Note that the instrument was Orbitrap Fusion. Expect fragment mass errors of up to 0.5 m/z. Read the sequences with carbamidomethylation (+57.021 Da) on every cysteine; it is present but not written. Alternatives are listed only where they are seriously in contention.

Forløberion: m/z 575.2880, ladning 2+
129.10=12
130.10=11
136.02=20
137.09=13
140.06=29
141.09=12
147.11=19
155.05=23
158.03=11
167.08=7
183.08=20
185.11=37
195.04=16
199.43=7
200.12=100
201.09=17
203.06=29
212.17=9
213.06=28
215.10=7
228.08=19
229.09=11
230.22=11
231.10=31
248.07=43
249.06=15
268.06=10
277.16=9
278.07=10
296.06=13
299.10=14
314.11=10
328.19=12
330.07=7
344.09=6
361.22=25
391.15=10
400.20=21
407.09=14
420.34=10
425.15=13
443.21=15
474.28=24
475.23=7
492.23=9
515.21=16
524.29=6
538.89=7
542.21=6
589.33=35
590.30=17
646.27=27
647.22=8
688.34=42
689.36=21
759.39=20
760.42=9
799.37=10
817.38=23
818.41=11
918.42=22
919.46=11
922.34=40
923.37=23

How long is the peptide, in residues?
A total of 10 residues.

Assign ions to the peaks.
136.02 imm Y, 155.05 y1, 195.04 y2-NH3, 200.12 a2, 212.17 y2, 228.08 b2, 299.10 y3, 391.15 b3, 400.20 y4, 515.21 y5, 646.27 y6, 647.22 y6 isotope, 759.39 y7, 760.42 y7 isotope, 922.34 y8, 923.37 y8 isotope

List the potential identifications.
1. NIYLMDTSGK[+8.0142] (very high, 99%)

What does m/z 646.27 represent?
The m/z 646.27 peak is y6, meaning the last 6 residues (MDTSGK), charge 1+.

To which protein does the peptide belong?
Replication protein A 70 kDa DNA-binding subunit (RPA1, P27694), residues 345 to 354.